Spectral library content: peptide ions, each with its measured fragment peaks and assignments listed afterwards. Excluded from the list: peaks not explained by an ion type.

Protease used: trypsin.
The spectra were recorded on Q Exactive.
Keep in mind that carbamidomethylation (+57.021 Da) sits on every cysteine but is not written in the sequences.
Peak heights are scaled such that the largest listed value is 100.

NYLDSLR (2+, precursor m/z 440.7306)
86.097/76 (immonium L/I)
87.056/13 (a1)
88.040/20 (immonium D)
136.076/59 (immonium Y)
173.129/30 (internal SL-CO)
175.119/32 (y1)
201.124/8 (internal SL)
229.119/4 (internal LD)
250.119/83 (a2)
261.088/6 (b2-NH3)
271.177/8 (y2-NH3)
278.114/7 (b2)
288.203/5 (y2)
298.140/4 (internal LDS-H2O)
316.151/5 (internal LDS)
358.209/3 (y3-NH3)
375.235/64 (y3)
472.253/3 (y4-H2O)
473.237/5 (y4-NH3)
490.263/95 (y4)
585.335/5 (y5-H2O)
603.347/100 (y5)
766.412/7 (y6)
Posterior probability: 99%

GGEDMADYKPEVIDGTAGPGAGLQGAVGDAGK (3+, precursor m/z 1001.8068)
101.072/4 (immonium Q)
102.055/6 (immonium E)
104.053/6 (immonium M)
115.051/5 (b2)
127.087/7 (internal GP-CO)
129.103/46 (y1-H2O)
130.086/5 (y1-NH3)
136.076/13 (immonium Y)
141.066/4 (internal GT-H2O)
147.113/4 (y1)
155.081/20 (internal GP)
159.076/5 (internal GT)
186.088/4 (internal QG)
186.123/6 (y2-H2O)
187.071/5 (internal GE)
199.108/4 (internal PE-CO)
204.134/21 (y2)
212.103/11 (internal GPG)
226.118/9 (internal AGP)
227.103/21 (internal PE)
244.092/12 (b3)
275.171/28 (y3)
283.140/13 (internal AGPG)
292.166/4 (internal YK)
299.170/4 (internal GLQ)
318.111/6 (internal DMA)
326.172/17 (internal PEV)
359.119/19 (b4)
390.201/10 (y4)
392.699/4 (y9-H2O^2)
439.257/7 (internal PEVI)
447.219/56 (y5)
490.161/4 (b5)
546.287/24 (y6)
561.200/5 (b6)
617.328/4 (y7)
674.348/50 (y8)
784.394/7 (y9-H2O)
785.375/17 (y9-NH3)
802.405/13 (y9)
839.289/5 (b8)
915.490/6 (y10)
972.514/46 (y11)
1043.549/7 (y12)
1100.562/10 (y13)
1197.625/100 (y14)
1254.633/54 (y15)
1292.543/8 (b12)
Posterior probability: 99%

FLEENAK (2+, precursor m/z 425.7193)
84.045/25 (immonium E-H2O)
84.081/13 (immonium K-NH3)
86.097/73 (immonium L/I)
87.056/3 (immonium N)
102.056/9 (immonium E)
120.081/100 (immonium F)
129.102/18 (y1-H2O)
130.086/8 (y1-NH3)
147.113/15 (y1)
201.124/4 (y2-NH3)
218.151/8 (y2)
233.165/37 (a2)
261.160/3 (b2)
315.166/4 (y3-NH3)
332.193/9 (y3)
355.125/9 (internal EEN-H2O)
373.136/4 (internal EEN)
443.225/6 (y4-H2O)
461.236/7 (y4)
572.268/12 (y5-H2O)
590.277/33 (y5)
703.362/16 (y6)
Posterior probability: 99%

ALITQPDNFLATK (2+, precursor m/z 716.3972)
101.070/12 (immonium Q)
120.081/13 (immonium F)
129.103/11 (y1-H2O)
130.086/8 (y1-NH3)
147.113/15 (y1)
157.134/52 (a2)
185.093/3 (internal PD-CO)
185.129/73 (b2)
187.145/4 (internal IT-CO)
197.129/15 (internal IT-H2O)
212.103/7 (internal TQ-H2O)
213.087/4 (internal PD)
215.139/19 (internal IT)
230.078/3 (internal DN)
230.114/24 (internal TQ)
230.151/3 (y2-H2O)
248.160/13 (y2)
298.213/15 (b3)
319.198/14 (y3)
327.130/30 (internal PDN)
375.201/4 (internal NFL)
381.250/7 (b4-H2O)
399.259/9 (b4)
432.286/15 (y4)
453.241/8 (y8^2)
474.197/20 (internal PDNF)
559.287/10 (y10-NH3^2)
579.347/4 (y5)
587.280/5 (internal PDNFL)
658.317/4 (internal PDNFLA)
693.389/12 (y6)
808.418/5 (y7)
887.451/4 (y8-H2O)
905.473/100 (y8)
1016.508/8 (y9-NH3)
1134.571/16 (y10)
Posterior probability: 99%